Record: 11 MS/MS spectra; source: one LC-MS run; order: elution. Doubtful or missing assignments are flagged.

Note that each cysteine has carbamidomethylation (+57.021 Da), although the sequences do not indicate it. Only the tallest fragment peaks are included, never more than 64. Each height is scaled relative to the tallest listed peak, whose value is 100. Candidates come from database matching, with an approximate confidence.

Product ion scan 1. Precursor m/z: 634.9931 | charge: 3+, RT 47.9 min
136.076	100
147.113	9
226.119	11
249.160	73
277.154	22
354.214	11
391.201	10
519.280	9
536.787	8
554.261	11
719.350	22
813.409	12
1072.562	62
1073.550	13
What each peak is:
147.113  y(1)
519.280  y(5)
719.350  y(7)
1072.562  y(10)
536.787  y(10)^2
813.409  y(14)^2
277.154  b(2)
249.160  a(2)
226.119  int PQ
354.214  int PQK
554.261  int FDKY
136.076  immonium Y
Likeliest peptide: YLFDKYPQKAEGDLSK isolated at M+1 (0.90)

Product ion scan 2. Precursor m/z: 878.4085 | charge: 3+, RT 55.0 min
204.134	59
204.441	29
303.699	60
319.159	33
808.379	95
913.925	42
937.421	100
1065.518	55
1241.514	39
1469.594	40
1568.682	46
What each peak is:
204.134  y(2)
319.159  y(3)
808.379  y(8)
937.421  y(9)
1065.518  y(10)
1241.514  b(11)
1568.682  b(14)
Likeliest peptide: YDSTQGRFDGNVEVKEGGFEVN(deam)GK (0.90)

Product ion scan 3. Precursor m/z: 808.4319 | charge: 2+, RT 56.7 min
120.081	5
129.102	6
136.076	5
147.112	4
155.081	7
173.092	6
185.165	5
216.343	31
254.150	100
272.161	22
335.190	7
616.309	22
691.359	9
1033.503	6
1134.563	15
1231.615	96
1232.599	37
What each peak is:
147.112  y(1)
335.190  y(3)
691.359  y(6)
1033.503  y(9)
1134.563  y(10)
1231.615  y(11)
616.309  y(11)^2
173.092  b(2)
272.161  b(3)
129.102  y(1)-18
155.081  b(2)-18
254.150  b(3)-18
Likeliest peptide: ATVLPTN(deam)NIEQVSTK (0.50) or ATVLPTNN(deam)IEQVSTK (0.45)

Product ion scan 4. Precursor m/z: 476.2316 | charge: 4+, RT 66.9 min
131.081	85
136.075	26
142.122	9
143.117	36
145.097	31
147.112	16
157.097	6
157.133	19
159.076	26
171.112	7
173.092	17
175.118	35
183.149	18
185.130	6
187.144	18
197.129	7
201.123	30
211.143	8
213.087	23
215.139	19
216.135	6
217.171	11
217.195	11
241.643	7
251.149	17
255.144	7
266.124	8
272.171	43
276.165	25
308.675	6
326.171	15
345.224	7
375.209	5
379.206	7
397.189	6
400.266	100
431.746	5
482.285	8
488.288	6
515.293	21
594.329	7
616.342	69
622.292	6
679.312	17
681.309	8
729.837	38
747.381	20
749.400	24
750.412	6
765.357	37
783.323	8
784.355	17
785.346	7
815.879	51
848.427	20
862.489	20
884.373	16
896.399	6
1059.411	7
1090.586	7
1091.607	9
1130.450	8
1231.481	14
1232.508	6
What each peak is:
175.118  y(1)
272.171  y(2)
400.266  y(3)
515.293  y(4)
616.342  y(5)
308.675  y(5)^2
747.381  y(6)
848.427  y(7)
622.292  y(10)^2
679.312  y(11)^2
729.837  y(12)^2
765.357  y(13)^2
159.076  b(2)
815.879  b(15)^2
255.144  y(2)-17
131.081  a(2)
145.097  int TA-28
157.133  int AI-28
173.092  int TA
185.130  int AI
187.144  int IT-28
197.129  int IT-18
215.139  int IT
Likeliest peptide: SAITATNMLETMTDKPR with a sodium ion in place of a proton (+21.982 Da); the site is not settled (0.90)

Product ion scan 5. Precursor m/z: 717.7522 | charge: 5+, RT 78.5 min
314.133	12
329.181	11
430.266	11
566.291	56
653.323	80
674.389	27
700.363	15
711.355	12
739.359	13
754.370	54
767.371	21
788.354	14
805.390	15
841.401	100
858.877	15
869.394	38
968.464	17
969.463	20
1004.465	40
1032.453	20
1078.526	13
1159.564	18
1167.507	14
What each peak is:
566.291  y(5)
653.323  y(6)
754.370  y(7)
841.401  y(8)
1004.465  y(9)
1159.564  b(23)^2
329.181  y(3)-17
Likeliest peptide: SLVNPNHGTSSSVTGLVFDGKGYVYYSTSGYQAK isolated at M+1 (0.50) or other (0.50)

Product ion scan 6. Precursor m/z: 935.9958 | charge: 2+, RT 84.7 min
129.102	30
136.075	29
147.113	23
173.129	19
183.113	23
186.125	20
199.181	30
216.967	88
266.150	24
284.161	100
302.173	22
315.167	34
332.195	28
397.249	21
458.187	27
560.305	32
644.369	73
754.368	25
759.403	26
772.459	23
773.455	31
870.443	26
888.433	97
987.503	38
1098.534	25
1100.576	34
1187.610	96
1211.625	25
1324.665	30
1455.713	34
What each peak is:
147.113  y(1)
644.369  y(6)
759.403  y(7)
888.433  y(8)
987.503  y(9)
1100.576  y(10)
1187.610  y(11)
129.102  y(1)-18
870.443  y(8)-18
754.368  b(7)-17
199.181  a(2)
315.167  int NLS
458.187  int IDDN
Likeliest peptide: IIDDNLSLVEN(deam)AQNLAK (0.85) or other (0.15)

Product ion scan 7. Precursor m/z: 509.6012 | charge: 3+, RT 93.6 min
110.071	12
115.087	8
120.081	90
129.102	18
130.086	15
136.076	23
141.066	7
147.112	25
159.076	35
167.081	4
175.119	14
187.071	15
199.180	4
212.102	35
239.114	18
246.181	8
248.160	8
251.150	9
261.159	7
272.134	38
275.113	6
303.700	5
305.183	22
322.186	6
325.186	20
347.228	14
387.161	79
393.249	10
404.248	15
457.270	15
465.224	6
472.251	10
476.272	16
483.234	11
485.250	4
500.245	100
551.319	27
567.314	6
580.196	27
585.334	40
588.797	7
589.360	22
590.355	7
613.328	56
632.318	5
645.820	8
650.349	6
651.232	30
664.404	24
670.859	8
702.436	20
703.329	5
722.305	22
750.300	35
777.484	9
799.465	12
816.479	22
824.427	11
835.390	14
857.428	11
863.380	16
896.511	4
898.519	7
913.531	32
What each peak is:
147.112  y(1)
248.160  y(2)
305.183  y(3)
404.248  y(4)
551.319  y(5)
664.404  y(6)
777.484  y(7)
670.859  y(13)^2
187.071  b(2)
580.196  b(6)
651.232  b(7)
750.300  b(8)
863.380  b(9)
129.102  y(1)-18
130.086  y(1)-17
159.076  a(2)
722.305  a(8)
835.390  a(9)
120.081  immonium F
Likeliest peptide: DAAANDAVILFVGTK plus a sodium ion in place of a proton (+21.982 Da), site not determined (0.90)

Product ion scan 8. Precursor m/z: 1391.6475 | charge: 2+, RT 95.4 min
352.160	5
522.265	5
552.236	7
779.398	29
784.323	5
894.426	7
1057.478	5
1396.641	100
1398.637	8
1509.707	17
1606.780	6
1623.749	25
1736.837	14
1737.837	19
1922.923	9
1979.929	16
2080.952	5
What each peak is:
522.265  y(4)
779.398  y(6)
894.426  y(7)
1057.478  y(8)
1396.641  y(11)
1509.707  y(12)
1623.749  y(13)
1736.837  y(14)
1922.923  y(15)
1979.929  y(16)
2080.952  y(17)
1606.780  y(13)-17
352.160  b(5)-18
552.236  b(7)-18
784.323  b(9)-18
1737.837  y(14)+i
Likeliest peptide: GTGPGAEMTGWLNLPQNYDKEEFAR isolated at M+1 (0.90)

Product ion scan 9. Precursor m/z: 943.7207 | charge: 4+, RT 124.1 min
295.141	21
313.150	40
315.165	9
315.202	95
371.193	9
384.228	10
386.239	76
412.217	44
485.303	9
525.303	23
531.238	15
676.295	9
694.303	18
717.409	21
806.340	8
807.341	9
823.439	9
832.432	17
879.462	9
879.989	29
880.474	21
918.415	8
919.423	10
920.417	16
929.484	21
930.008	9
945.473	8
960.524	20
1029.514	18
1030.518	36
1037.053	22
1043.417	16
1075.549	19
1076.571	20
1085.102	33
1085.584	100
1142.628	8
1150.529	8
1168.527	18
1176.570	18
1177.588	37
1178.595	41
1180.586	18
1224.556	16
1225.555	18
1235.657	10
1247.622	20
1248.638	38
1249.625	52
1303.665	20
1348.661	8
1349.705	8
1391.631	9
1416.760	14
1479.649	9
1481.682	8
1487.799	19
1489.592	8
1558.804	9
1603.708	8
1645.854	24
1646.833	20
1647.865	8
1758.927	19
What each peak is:
717.409  y(7)
832.432  y(8)
960.524  y(9)
1075.549  y(10)
1303.665  y(12)
1416.760  y(13)
1487.799  y(14)
1558.804  y(15)
1645.854  y(16)
823.439  y(16)^2
1758.927  y(17)
879.989  y(17)^2
1037.053  y(20)^2
1085.584  y(21)^2
531.238  b(5)
694.303  b(6)
1043.417  b(9)
1489.592  b(14)
1076.571  y(21)-18^2
676.295  b(6)-18
295.141  int PSQ-18
313.150  int PSQ
315.165  int SQV
371.193  int AALN(deam)
412.217  int NLPS
525.303  int PSQVL
Likeliest peptide: GDKTEYSFDSGSTNLPSQVLSAALN(deam)LDKDGVSDVIK (0.85) or other (0.15)

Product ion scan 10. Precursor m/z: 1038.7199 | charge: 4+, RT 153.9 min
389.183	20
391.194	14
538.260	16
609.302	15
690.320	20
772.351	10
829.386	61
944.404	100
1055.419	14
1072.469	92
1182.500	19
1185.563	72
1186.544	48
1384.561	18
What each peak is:
391.194  y(3)
538.260  y(4)
609.302  y(5)
772.351  y(6)
829.386  y(7)
944.404  y(8)
1072.469  y(9)
1185.563  y(10)
690.320  b(6)
1182.500  b(10)
1384.561  b(12)
389.183  int PQY
Likeliest peptide: FAEWGVTDFEMAPQYVSSTDGSFLDSVIQN(deam)GYAFTDR (0.90)

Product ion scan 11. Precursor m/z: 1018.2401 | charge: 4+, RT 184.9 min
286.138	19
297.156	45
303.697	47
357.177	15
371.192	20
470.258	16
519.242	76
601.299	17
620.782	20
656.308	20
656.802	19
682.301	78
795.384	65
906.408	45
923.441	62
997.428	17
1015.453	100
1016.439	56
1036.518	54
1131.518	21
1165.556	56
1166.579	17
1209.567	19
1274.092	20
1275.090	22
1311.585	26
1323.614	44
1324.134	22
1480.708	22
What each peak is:
519.242  y(5)
682.301  y(6)
795.384  y(7)
923.441  y(8)
1036.518  y(9)
1165.556  y(10)
1480.708  y(13)
1131.518  y(20)^2
1209.567  y(22)^2
1274.092  y(23)^2
1323.614  y(24)^2
470.258  b(5)
601.299  b(6)
1015.453  b(11)
1311.585  b(14)
906.408  y(8)-17
997.428  b(11)-18
286.138  int AVD
297.156  int APQ
357.177  int AVDA
371.192  int EIQ
Likeliest peptide: IAVDAMGGDNAPQAIVEGVNQALADFSDIEIQLYGDEAK, carrying a sodium ion in place of a proton (+21.982 Da) at an undetermined site (0.40) or other (0.60)

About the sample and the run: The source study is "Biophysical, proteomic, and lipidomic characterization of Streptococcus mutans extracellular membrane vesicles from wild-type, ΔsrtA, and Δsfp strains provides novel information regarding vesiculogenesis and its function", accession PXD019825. Sample from Streptococcus mutans serotype C. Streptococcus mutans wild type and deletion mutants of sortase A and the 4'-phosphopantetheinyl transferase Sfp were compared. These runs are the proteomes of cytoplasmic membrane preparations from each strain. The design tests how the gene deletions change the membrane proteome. Sample details: material: cytoplasmic membrane; medium: Terleckyj defined medium; genotype: srtA deletion. Proteolytic enzyme: trypsin. Data were collected on Q Exactive HF.